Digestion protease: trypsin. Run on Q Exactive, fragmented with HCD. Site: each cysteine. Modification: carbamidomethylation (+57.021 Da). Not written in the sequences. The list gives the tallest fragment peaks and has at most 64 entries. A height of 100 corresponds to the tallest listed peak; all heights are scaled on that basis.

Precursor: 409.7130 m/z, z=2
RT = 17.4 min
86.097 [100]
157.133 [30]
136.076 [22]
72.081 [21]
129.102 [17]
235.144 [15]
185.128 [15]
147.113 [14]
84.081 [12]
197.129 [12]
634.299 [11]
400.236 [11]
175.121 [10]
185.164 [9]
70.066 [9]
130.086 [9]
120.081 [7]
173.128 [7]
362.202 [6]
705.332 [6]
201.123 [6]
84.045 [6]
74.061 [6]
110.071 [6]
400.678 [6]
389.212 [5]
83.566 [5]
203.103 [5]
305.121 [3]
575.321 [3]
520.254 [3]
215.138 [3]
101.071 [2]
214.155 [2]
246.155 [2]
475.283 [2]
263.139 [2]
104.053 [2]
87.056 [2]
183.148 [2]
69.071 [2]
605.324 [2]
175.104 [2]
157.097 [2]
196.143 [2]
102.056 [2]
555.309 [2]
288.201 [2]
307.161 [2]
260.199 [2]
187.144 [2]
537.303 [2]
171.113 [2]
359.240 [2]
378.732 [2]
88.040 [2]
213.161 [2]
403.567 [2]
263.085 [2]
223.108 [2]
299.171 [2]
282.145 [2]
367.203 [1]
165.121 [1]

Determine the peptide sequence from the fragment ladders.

Precursor m/z 409.7130 at 2+ works out to 817.411 Da neutral mass.

y fragments, read from the C-terminus, starting with one water and one proton (19.018):
y1 175.121: +156.103 = R
y3 389.212: +214.091 = perhaps D + V (order unknown)
y4 520.254: +131.042 = M
y5 634.299: +114.045 = N
y6 705.332: +71.033 = A
Going from the last y ion to the whole peptide (MH+): 113.09 = L/I

b ladder as read from the N-terminus, with a proton (1.007) as the base:
b2 185.128: +184.121 = perhaps A + L/I (order unknown)
b3 299.171: +114.043 = N

Reading, N- to C-terminus: LANM[214.091]R (unresolved stretches are given as masses). L is written for L/I.

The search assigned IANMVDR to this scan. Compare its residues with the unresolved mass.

VD accounts for the 214.091 gap (calc. 214.095).
The whole peptide comes to 817.412 Da, against 817.411 measured.

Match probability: 0.95
Labelled peaks: 175.12 y1 | 389.21 y3 | 520.25 y4 | 634.30 y5 | 705.33 y6 | 185.13 b2 | 299.17 b3 | 282.15 b3-NH3 | 157.13 a2 | 72.08 immonium V | 86.10 immonium L/I | 87.06 immonium N | 88.04 immonium D | 104.05 immonium M